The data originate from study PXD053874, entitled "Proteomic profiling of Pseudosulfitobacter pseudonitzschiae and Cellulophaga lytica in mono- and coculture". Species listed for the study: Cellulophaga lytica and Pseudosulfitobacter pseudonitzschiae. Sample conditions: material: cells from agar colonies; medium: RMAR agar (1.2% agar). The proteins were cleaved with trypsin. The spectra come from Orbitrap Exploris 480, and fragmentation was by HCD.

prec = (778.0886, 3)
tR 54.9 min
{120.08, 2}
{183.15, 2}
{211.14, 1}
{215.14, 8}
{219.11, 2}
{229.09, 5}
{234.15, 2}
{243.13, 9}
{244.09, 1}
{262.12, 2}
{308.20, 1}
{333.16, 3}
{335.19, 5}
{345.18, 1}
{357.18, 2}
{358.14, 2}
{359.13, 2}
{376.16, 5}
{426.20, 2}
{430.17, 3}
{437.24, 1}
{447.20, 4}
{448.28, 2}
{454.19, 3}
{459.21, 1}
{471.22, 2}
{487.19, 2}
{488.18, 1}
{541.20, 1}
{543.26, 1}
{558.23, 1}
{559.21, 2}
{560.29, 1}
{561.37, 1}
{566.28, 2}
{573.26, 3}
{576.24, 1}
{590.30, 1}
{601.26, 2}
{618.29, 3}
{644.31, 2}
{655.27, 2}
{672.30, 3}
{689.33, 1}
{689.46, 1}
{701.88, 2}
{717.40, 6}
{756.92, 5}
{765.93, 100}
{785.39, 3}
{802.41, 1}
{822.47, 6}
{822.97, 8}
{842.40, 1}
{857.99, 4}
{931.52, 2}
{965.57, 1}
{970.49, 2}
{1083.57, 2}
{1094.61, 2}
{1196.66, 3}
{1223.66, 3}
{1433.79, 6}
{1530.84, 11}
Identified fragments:
234.15	y2 +SK
335.19	y3 +T
448.28	y4 +I
561.37	y5 +L
689.46	y6 +K
965.57	y8 +FE
1094.61	y9 +E
1223.66	y10 +E
1433.79	y12 +PI
717.40	y12 2+
1530.84	y13 +P
765.93	y13 2+
822.47	y14 2+ +L
857.99	y15 2+ +A
931.52	y16 2+ +F
243.13	b2 +IE
357.18	b3 +N
471.22	b4 +N
618.29	b5 +F
689.33	b6 +A
802.41	b7 +L
756.92	y13-H2O 2+
454.19	b4-NH3
601.26	b5-NH3
672.30	b6-NH3
785.39	b7-NH3
215.14	a2
590.30	a5
183.15	int LP-CO
211.14	int LP
219.11	int FA
229.09	int NN
244.09	int EN
262.12	int NF
308.20	int LPP
333.16	int NFA
358.14	int ENN
376.16	int NNF
437.24	int PPIE
447.20	int NNFA
566.28	int PPIEE
120.08	imm(F)
822.97	y14 2+ M+1
Ranked matches:
1. IENNFALPPIEEFEKLITSK - 0.99
Molecular formula: C108H170N24O33; Mass error: +3.3 ppm; Matched intensity: 87%; Bond coverage: 15 of 19; Taxon: Cellulophaga lytica; Precursor neutral mass: 2331.244 Da; Stretches of unproven order: I1-E2, P9-I10, F13-E14, S19-K20